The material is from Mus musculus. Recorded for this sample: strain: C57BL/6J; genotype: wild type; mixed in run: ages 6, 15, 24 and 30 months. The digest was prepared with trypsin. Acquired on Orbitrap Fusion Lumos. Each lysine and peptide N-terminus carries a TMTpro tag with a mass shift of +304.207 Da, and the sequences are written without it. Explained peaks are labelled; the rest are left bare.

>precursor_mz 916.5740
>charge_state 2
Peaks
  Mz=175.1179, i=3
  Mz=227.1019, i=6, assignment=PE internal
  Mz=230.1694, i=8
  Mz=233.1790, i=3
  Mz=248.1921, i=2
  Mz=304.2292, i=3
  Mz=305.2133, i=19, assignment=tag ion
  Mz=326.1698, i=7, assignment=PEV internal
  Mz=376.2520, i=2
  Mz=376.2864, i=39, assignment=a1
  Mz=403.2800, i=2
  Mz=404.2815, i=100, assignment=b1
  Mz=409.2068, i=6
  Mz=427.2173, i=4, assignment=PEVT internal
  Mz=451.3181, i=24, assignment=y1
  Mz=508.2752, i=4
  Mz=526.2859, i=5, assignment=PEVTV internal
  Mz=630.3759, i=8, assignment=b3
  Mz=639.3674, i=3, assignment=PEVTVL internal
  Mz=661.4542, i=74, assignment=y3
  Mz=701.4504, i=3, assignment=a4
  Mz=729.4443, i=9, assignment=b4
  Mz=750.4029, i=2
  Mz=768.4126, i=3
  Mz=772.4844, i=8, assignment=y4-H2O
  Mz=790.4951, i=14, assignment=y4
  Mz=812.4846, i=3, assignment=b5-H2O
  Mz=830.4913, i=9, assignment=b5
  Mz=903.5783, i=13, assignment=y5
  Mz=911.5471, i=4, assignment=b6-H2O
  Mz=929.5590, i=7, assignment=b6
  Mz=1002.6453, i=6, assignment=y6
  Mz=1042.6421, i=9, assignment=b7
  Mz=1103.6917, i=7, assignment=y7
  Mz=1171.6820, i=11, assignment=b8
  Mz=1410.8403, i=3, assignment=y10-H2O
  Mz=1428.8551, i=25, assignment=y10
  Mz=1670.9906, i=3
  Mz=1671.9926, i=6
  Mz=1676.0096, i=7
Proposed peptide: VPEVTVLEPLK
Reliability: 99%
Modified residues: only the fixed ones; Elemental formula: C73[13C]14H148N14[15N]4O23; Calculated mass: 1831.1316 Da; Matched intensity: 89%; Bonds covered: 8 of 10; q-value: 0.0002; Neutral mass: 1831.133 Da; Order taken from the database: P2-E3, P9-L10